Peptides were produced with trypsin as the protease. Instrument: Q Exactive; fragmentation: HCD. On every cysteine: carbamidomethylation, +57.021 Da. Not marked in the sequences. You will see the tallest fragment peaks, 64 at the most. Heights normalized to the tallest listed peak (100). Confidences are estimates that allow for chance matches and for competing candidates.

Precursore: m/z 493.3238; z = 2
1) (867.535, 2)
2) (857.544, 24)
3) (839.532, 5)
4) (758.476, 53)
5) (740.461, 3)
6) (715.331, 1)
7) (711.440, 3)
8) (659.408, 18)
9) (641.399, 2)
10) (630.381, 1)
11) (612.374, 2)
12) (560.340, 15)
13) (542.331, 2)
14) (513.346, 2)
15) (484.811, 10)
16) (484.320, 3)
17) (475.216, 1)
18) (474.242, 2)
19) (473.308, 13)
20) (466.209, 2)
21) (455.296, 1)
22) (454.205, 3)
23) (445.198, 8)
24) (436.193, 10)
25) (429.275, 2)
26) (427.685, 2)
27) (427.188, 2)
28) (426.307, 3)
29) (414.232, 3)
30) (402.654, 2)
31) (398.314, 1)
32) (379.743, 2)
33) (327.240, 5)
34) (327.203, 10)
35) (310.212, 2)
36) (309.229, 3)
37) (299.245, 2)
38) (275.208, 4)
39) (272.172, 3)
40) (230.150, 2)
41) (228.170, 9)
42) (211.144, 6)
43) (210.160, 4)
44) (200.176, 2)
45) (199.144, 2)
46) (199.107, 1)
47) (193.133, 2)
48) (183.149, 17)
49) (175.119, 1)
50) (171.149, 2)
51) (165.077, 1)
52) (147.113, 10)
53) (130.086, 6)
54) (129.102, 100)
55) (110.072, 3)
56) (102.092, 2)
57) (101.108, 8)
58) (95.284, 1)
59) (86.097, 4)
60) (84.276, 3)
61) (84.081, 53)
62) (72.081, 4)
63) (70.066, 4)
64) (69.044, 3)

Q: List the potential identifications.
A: KVVVSPTKK 99%

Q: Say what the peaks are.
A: 70.066 (Imm-P) | 72.081 (Imm-V) | 84.081 (Imm-K-NH3) | 101.108 (a1) | 129.102 (y1-H2O) | 130.086 (y1-NH3) | 147.113 (y1) | 171.149 (VV-CO internal) | 199.107 (PT internal) | 199.144 (VV internal) | 200.176 (a2) | 210.160 (b2-H2O) | 211.144 (b2-NH3) | 228.170 (b2) | 230.150 (TK internal) | 275.208 (y2) | 299.245 (a3) | 309.229 (b3-H2O) | 310.212 (b3-NH3) | 327.203 (PTK internal) | 327.240 (b3) | 379.743 (y7^2) | 398.314 (a4) | 414.232 (SPTK internal) | 426.307 (b4) | 429.275 (y8^2) | 455.296 (y4-H2O) | 473.308 (y4) | 484.320 (precursor-H2O^2) | 484.811 (precursor-NH3^2) | 542.331 (y5-H2O) | 560.340 (y5) | 641.399 (y6-H2O) | 659.408 (y6) | 711.440 (b7) | 740.461 (y7-H2O) | 758.476 (y7) | 839.532 (b8) | 857.544 (y8)

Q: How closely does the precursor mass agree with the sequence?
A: Computed m/z 493.3239, giving -0.1 ppm error.

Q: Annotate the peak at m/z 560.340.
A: m/z: 560.340 | Ion: y5 | Description: the last 5 residues (SPTKK), charge 1+